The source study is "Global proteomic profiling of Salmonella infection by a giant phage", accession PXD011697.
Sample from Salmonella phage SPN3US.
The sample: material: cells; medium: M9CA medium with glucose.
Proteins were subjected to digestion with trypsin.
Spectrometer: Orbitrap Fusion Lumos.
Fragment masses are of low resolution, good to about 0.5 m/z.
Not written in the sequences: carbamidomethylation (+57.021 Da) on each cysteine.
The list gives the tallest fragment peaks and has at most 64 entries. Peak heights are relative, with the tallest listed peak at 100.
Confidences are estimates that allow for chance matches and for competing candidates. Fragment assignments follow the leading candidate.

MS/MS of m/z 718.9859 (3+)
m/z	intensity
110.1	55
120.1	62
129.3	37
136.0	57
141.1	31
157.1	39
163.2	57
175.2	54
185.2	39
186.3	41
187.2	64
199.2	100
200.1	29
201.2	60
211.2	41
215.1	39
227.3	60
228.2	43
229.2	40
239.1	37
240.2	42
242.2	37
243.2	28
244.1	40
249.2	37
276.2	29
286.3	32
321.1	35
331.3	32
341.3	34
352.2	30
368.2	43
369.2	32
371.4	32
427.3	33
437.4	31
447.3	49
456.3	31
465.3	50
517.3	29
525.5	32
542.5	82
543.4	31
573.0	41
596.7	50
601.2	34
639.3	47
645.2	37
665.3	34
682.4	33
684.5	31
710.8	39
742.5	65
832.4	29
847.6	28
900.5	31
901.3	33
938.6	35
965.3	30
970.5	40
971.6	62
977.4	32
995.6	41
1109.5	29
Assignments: y1 +R = 175.2, y8 = 970.5, y9^2 +L = 542.5, b2 +[Gln->pyro-Glu]-QQ = 240.2, b3 +Q = 368.2, b6 +ENA = 682.4, immonium F = 120.1, immonium Y = 136.0
First choice: [Gln->pyro-Glu]-QQQENAGDM[Oxidation]ALADLEGFYR 90%
PTMs: cyclisation to pyroglutamate on the N-terminus and oxidation on M9
Chemical formula: C91H135N25O34S
Calculated mass: 2153.9324 Da
Intensity explained: 16%
Cleavages seen: 6 of 18
Precursor neutral mass: 2153.936 Da